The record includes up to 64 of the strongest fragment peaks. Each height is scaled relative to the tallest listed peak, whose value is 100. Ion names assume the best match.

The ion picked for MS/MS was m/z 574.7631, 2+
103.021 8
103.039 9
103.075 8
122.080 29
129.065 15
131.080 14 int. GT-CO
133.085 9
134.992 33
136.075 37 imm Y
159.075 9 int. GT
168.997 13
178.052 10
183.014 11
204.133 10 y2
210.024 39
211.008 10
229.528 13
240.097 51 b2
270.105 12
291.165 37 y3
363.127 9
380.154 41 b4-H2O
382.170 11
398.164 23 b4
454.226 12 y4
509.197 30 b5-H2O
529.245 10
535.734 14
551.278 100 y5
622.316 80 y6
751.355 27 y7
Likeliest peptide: (-17.03)-QQGTEAPYSGK
Confidence in the match: firm
Modifications: cyclisation to pyroglutamate on the N-terminus | Elemental formula: C49H73N13O19 | Calculated monoisotopic mass: 1147.5146 Da | Mass error: -2.5 ppm | Protein match: Peptide methionine sulfoxide reductase MsrB (msrB, Q9KQK0) | Location: 42-52 | Observed mass: 1147.512 Da

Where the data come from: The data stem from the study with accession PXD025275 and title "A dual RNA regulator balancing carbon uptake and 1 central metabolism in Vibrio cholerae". The sample material stems from Vibrio cholerae O1 biovar El Tor str. N16961. Conditions of this sample: material: cell lysate immunoprecipitate; genotype: wild type with SPA-tagged vcdP over-expression plasmid; treatment: anti-FLAG pull-down; medium: LB; time: mid-log phase. Digestion: trypsin. Fragmentation: HCD; instrument: Q Exactive Plus.